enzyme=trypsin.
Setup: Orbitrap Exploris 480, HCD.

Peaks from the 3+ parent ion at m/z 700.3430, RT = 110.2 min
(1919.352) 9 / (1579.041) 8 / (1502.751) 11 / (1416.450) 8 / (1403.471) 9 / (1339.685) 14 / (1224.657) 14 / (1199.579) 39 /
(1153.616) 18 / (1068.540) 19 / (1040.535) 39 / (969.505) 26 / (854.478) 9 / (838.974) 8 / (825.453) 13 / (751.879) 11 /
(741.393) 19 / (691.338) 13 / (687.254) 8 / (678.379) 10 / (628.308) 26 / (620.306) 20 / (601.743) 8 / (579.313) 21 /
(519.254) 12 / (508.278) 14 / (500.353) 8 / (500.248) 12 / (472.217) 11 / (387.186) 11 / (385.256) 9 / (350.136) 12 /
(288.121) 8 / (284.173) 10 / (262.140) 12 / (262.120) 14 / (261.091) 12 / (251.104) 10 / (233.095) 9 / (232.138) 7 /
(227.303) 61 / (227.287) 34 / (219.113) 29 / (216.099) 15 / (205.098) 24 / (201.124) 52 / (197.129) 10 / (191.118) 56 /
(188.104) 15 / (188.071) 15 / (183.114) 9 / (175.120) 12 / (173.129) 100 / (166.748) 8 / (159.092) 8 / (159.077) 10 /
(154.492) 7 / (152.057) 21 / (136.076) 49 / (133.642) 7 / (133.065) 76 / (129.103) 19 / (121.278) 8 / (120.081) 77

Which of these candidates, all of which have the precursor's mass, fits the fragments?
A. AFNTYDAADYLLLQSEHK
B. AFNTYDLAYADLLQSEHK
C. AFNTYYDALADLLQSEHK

C, which is AFNTYYDALADLLQSEHK.

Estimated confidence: 99%
Identified fragments: 284.173 y2 | 500.248 y4 | 628.308 y5 | 741.393 y6 | 854.478 y7 | 969.505 y8 | 1040.535 y9 | 1153.616 y10 | 1224.657 y11 | 1339.685 y12 | 1502.751 y13 | 751.879 y13++ | 219.113 b2 | 129.103 y1-H2O | 191.118 a2 | 350.136 YDA internal | 120.081 immonium F | 136.076 immonium Y